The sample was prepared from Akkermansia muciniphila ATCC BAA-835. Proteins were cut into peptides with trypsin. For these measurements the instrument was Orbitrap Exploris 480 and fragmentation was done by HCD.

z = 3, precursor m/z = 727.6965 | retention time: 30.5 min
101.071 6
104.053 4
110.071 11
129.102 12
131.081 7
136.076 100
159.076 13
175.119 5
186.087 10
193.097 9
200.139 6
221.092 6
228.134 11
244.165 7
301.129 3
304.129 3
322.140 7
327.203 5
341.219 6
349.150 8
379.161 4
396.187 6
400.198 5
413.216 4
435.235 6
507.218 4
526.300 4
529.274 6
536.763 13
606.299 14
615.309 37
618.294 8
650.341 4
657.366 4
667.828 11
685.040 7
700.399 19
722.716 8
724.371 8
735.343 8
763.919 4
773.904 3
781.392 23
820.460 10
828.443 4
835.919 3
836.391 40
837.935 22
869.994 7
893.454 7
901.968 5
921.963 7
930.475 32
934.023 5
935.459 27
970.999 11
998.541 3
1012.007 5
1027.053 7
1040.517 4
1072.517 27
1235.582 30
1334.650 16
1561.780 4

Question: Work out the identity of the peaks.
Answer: {"175.119": "y1 +R", "435.235": "y3 +PY", "606.299": "y5 +GN", "735.343": "y6 +E", "836.391": "y7 +T", "935.459": "y8 +V", "1072.517": "y9 +H", "536.763": "y9 2+", "1235.582": "y10 +Y", "618.294": "y10 2+", "1334.650": "y11 +V", "667.828": "y11 2+", "724.371": "y12 2+ +I", "1561.780": "y13 +N", "781.392": "y13 2+", "837.935": "y14 2+ +I", "901.968": "y15 2+ +Q", "930.475": "y16 2+ +G", "1012.007": "y17 2+ +Y", "1040.517": "y18 2+ +G", "159.076": "b2 +TG", "322.140": "b3 +Y", "379.161": "b4 +G", "507.218": "b5 +Q", "893.454": "y15-NH3 2+", "921.963": "y16-NH3 2+", "304.129": "b3-H2O", "131.081": "a2", "186.087": "GQ internal", "193.097": "GY-CO internal", "200.139": "IN-CO internal", "221.092": "GY internal", "228.134": "IN internal", "301.129": "YH internal", "327.203": "NIV internal", "341.219": "INI internal", "349.150": "YGQ internal", "400.198": "VYH internal", "413.216": "GQIN internal", "101.071": "imm. Q", "110.071": "imm. H", "136.076": "imm. Y"}

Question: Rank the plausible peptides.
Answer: {"TGYGQINIVYHVTEGNPYR": "99%"}